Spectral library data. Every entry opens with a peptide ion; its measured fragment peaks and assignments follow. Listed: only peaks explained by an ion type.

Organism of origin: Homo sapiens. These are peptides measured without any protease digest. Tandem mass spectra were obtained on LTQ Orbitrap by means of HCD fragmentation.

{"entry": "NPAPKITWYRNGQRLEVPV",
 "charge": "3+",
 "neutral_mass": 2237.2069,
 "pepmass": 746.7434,
 "moz": [136.0753,141.1017,159.0911,169.0966,184.1074,195.0759,212.1022,215.1383,226.1541,265.1285,266.1125,283.1391,339.2381,652.6971,676.3759,676.7077,708.7245,709.0593,741.0670,758.9022,809.4274,865.9680,930.0143,954.4960,969.5315,970.0297,970.5296,978.5413,1011.5607,1014.0597,1062.5901,1600.8256],
 "relInt": [7,7,3,4,5,19,32,21,8,6,26,11,3,6,2,3,5,8,9,4,12,21,15,2,1,5,7,100,2,17,4,1],
 "ann": ["immonium Y","internal PA-CO","immonium W","internal PA","a2","b2-NH3","b2","y2","internal PK","b3-H2O","b3-NH3","b3","internal PKI","y16^3","y17^3","y17^3 isotope","y18^3","y18^3 isotope","p-NH3^3","y12^2","y13^2","y14^2","y15^2","b16-NH3^2","y16-H2O^2","y16-NH3^2","y16-NH3^2 isotope","y16^2","y9","y17^2","y18^2","y13-NH3"]}
Estimated confidence: firm